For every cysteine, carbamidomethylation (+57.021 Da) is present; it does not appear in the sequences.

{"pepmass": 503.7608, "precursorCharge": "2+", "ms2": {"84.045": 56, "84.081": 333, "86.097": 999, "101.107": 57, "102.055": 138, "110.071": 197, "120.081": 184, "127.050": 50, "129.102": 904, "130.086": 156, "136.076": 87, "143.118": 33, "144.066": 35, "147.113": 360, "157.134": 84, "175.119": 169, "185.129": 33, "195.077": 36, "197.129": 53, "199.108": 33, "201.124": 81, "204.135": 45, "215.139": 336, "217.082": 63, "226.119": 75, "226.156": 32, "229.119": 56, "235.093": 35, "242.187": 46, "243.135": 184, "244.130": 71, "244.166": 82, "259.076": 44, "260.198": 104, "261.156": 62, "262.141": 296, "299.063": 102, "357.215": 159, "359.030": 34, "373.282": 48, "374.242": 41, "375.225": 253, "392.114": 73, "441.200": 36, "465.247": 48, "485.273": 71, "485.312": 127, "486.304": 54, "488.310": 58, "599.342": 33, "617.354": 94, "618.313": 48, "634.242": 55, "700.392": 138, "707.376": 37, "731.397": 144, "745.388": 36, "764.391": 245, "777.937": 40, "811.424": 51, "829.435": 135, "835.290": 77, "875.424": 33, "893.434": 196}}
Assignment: LEM(ox)EDLIK
Confidence: confident, 99%
Mods: oxidation on M3 | Chemical formula: C43H75N9O16S | Explained intensity: 59% | Cleavages seen: 7 of 7 | Residues whose order the peaks leave open: none
What each peak is:
| m/z | ion |
|---|---|
| 86.097 | imm(L/I) |
| 129.102 | y1-H2O |
| 147.113 | y1 |
| 215.139 | a2 |
| 84.081 | imm(K-NH3) |
| 764.391 | y6 |
| 893.434 | y7 |
| 243.135 | b2 |
| 130.086 | y1-NH3 |
| 102.055 | imm(E) |
| 700.392 | y6-CH4SO |
| 829.435 | y7-CH4SO |
| 260.198 | y2 |
| 617.354 | y5 |
| 392.114 | int(M(ox)ED) |
| 488.310 | y4 |
| 101.107 | imm(K) |
| 84.045 | imm(E-H2O) |
| 634.242 | b5 |
| 373.282 | y3 |
| 242.187 | y2-H2O |
| 599.342 | y5-H2O |
| 875.424 | y7-H2O |

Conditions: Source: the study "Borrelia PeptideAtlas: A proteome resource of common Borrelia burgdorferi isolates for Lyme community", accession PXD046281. Biological source: Borreliella burgdorferi. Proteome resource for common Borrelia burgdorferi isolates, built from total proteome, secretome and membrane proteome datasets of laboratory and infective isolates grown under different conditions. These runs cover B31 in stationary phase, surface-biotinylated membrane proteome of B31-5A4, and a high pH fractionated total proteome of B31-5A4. Experimental condition: run type: fraction series; strain: B31-5A4; extract: total proteome, high pH reversed-phase fractionation; fraction: fraction 11.